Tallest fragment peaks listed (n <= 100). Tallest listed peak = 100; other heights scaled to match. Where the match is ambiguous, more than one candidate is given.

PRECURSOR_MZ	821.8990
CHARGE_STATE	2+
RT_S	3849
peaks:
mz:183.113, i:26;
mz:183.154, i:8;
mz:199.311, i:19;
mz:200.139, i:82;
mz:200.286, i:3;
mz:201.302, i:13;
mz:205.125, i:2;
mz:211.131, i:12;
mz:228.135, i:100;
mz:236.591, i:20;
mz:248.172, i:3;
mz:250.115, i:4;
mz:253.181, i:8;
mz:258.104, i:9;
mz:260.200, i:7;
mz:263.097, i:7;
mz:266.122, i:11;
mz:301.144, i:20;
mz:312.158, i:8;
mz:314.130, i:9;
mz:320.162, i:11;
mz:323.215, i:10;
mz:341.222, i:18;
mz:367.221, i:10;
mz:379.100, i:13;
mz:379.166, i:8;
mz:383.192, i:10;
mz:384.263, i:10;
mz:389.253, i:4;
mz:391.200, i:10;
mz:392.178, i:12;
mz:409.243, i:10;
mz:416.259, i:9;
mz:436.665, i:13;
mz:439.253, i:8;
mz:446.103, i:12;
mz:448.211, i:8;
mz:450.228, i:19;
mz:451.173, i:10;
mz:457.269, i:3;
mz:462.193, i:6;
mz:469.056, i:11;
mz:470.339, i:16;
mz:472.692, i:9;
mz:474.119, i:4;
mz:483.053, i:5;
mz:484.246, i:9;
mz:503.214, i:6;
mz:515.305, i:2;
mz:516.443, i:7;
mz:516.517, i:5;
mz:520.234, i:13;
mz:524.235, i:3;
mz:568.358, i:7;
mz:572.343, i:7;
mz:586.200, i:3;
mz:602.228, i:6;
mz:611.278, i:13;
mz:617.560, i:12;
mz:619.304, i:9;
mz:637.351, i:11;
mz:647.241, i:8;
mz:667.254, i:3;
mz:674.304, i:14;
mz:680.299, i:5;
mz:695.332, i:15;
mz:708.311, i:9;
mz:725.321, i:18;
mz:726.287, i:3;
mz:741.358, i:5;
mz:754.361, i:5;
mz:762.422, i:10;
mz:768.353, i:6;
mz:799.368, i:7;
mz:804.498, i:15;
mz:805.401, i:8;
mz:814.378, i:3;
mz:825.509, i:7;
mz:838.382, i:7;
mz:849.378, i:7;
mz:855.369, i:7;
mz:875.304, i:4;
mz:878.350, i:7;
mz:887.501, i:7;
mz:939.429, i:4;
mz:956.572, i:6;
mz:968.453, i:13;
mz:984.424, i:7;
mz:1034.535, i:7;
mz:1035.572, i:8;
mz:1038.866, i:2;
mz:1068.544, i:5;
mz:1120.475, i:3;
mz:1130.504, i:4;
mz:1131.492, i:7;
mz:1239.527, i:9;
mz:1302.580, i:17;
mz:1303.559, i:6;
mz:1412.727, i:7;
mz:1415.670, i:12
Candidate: NLIATEYLNYEDGK - 99%
Monoisotopic mass: 1641.7886 Da; Precursor error: -3.1 ppm; Explained intensity: 29%; Cleavages seen: 7 of 13; Source protein: Methionine--tRNA ligase, cytoplasmic (Mars1, D3Z941); Measured neutral mass: 1641.783 Da; Stretches of unproven order: N1-L2, A4-T5, E6-Y7, E11-K14
Annotation: a2+ at 200.14; b2+ at 228.14; b3+ at 341.22; int YLN at 391.20; y4+ at 448.21; y5+ at 611.28; y6+ at 725.32; b7+ at 805.40; y7+ at 838.38; y8-NH3+ at 984.42; y9+ at 1130.50; y11+ at 1302.58; y12+ at 1415.67

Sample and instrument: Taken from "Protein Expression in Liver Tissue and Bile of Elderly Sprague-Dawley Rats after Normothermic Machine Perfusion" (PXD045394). Organism(s): Rattus norvegicus. Recorded for this sample: strain: Sprague-Dawley; material: liver tissue. The enzyme used for digestion was trypsin. The instrument used was impact II.